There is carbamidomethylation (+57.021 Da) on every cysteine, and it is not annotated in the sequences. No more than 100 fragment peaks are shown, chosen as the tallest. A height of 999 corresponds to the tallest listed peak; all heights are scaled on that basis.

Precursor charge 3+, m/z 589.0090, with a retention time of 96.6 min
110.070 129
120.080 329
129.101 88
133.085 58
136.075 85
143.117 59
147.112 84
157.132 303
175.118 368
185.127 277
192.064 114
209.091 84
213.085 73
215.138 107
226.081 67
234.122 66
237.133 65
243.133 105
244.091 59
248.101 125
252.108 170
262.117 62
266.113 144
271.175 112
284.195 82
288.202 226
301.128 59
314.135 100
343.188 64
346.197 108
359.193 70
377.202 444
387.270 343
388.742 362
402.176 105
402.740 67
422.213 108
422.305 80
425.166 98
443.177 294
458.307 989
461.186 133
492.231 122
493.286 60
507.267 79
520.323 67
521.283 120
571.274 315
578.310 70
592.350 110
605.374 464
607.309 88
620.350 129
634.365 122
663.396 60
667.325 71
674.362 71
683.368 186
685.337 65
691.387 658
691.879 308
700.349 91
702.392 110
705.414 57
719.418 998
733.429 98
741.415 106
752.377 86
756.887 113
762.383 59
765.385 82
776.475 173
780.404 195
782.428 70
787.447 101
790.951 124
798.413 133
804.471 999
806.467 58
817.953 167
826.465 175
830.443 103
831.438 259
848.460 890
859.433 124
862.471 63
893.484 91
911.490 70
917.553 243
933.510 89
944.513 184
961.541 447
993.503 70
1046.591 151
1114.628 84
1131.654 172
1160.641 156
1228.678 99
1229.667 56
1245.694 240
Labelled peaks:
110.07,Imm-H
120.08,Imm-F
157.13,a(2)
175.12,y(1)
185.13,b(2)
215.14,IE-CO internal
226.08,EN-H2O internal
234.12,NF-CO internal
237.13,VH internal
243.13,IE internal
244.09,EN internal
252.11,HN internal
262.12,NF internal
271.18,y(2)-NH3
284.20,b(3)
288.20,y(2)
346.20,b(7)++
387.27,y(3)
402.74,b(8)++
422.21,HNGI internal
458.31,y(4)
520.32,b(5)
605.37,y(5)
634.37,b(6)
663.40,a(7)
674.36,b(7)-NH3
683.37,y(12)-NH3++
691.39,b(7)
691.88,y(12)++
702.39,y(6)-NH3
719.42,y(6)
741.42,y(13)++
776.48,a(8)
782.43,y(14)-NH3++
787.45,b(8)-NH3
790.95,y(14)++
804.47,b(8)
817.95,y(15)-NH3++
826.47,y(15)++
830.44,y(7)-H2O
831.44,y(7)-NH3
848.46,y(7)
917.55,b(9)
944.51,y(8)-NH3
961.54,y(8)
1046.59,b(10)
1114.63,y(10)-NH3
1131.65,y(10)
1160.64,b(11)
1245.69,y(11)
Sequences that fit:
1. IAVVHNGIIENFAVLR (99%)
Mods: none
Formula: C81H133N23O21
Theoretical neutral mass: 1764.0046 Da
Mass error: +0.3 ppm
Matched intensity: 68%
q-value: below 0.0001
From protein: Glutamine--fructose-6-phosphate aminotransferase [isomerizing] (glmS, P9WN49)
Species: Mycobacterium tuberculosis
Order not fixed by the main ion series: none

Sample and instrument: The biological material was derived from Mycobacterium tuberculosis H37Rv. The digest was prepared with trypsin. Run on Orbitrap Eclipse.